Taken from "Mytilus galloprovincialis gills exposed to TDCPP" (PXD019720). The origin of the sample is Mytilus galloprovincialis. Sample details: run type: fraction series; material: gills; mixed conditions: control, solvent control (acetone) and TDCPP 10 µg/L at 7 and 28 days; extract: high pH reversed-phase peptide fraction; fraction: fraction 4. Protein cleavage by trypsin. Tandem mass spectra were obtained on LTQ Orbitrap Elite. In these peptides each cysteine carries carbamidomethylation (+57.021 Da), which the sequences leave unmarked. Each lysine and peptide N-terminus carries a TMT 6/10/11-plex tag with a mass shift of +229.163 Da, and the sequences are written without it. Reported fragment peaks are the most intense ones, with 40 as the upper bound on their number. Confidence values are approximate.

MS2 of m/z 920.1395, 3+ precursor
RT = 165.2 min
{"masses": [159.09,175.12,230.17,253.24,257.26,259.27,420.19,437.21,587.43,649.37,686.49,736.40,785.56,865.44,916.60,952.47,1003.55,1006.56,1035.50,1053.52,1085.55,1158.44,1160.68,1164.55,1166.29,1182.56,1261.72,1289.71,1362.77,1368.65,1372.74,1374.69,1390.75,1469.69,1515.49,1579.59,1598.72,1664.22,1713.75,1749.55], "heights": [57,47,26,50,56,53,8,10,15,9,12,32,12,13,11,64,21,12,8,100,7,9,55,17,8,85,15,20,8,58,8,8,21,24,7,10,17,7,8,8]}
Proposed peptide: KVVMEDETWETSESVLFDR
Confidence in the match: 99%
Modifications: only the fixed ones; Chemical formula: C116[13C]8H194N26[15N]2O40S; Theoretical neutral mass: 2757.3937 Da; Explained intensity: 75%; Bonds covered: 16 of 18; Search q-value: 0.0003; Species: Mytilus galloprovincialis; Precursor neutral mass: 2757.397 Da; Residues the ladder does not order: V15-L16, F17-D18
Peak labels: {"175.12": "y(1)", "437.21": "y(3)", "649.37": "y(5)", "736.40": "y(6)", "865.44": "y(7)", "952.47": "y(8)", "1053.52": "y(9)", "1182.56": "y(10)", "1368.65": "y(11)", "1469.69": "y(12)", "1598.72": "y(13)", "1713.75": "y(14)", "587.43": "b(1)", "686.49": "b(2)", "785.56": "b(3)", "916.60": "b(4)", "1160.68": "b(6)", "1289.71": "b(7)", "1390.75": "b(8)", "420.19": "y(3)-NH3", "1035.50": "y(9)-H2O", "1164.55": "y(10)-H2O", "1372.74": "b(8)-H2O", "1261.72": "a(7)", "1362.77": "a(8)", "159.09": "W immonium", "230.17": "intact tag"}